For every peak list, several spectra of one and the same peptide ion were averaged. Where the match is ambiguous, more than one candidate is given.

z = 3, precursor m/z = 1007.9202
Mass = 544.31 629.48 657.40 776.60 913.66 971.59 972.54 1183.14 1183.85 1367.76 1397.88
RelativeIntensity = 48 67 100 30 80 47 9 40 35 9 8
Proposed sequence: [+229.1629]-TVGGILLPSTAQTK[+229.1629]PQGGEVVAVGAGR
Assignment confidence: 0.60
Peak labels: {"b4+": 544.31, "y7+": 629.48, "b5+": 657.40, "b14++": 913.66, "y11+": 971.59, "y11+ 13C": 972.54, "y22++": 1183.14, "b12+": 1367.76}

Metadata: Sampled organism(s): Zea mays. MS/MS fragmentation: CID. MS2 resolution: low (0.5 m/z tolerance).